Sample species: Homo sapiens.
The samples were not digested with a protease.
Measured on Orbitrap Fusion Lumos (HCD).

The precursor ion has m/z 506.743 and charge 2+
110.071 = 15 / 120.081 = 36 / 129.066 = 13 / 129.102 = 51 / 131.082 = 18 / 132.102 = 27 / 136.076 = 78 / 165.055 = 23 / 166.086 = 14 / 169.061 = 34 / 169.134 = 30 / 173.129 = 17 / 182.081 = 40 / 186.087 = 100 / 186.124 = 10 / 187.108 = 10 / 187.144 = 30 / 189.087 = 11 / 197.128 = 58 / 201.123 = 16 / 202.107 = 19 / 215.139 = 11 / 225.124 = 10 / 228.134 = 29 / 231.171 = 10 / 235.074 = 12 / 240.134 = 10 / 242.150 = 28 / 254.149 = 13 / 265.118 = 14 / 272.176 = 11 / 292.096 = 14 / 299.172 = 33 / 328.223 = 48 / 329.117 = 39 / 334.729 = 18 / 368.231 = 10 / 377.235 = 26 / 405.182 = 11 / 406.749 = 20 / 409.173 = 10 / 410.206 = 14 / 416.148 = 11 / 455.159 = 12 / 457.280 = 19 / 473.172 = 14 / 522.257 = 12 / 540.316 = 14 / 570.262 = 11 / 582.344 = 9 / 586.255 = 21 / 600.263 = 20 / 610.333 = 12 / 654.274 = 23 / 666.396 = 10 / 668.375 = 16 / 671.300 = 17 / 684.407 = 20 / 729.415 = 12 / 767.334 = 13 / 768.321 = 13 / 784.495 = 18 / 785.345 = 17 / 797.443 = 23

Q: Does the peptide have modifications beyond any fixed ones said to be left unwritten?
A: Yes; oxidation on M8.

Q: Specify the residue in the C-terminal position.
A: Tyrosine (Y).

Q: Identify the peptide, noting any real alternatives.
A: GQLQLGSM(ox)Y, 99%

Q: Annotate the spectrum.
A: 186.087 = b2, 136.076 = immonium Y, 182.081 = y1, 329.117 = y2, 169.061 = b2-NH3, 299.172 = b3, 586.255 = y5, 473.172 = y4, 292.096 = internal GSM(ox), 410.206 = b4-NH3, 265.118 = y2-CH4SO, 540.316 = b5, 455.159 = y4-H2O, 522.257 = y5-CH4SO, 416.148 = y3, 405.182 = internal LGSM(ox), 409.173 = y4-CH4SO

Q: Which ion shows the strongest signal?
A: m/z 186.087 is due to b2, that is, the first 2 residues (GQ), charge 1+.

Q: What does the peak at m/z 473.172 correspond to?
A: At m/z 473.172: y4, corresponding to the last 4 residues (GSMY), charge 1+.

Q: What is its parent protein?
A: Protein sel-1 homolog 1 (SEL1L, Q9UBV2), residues 485 to 493.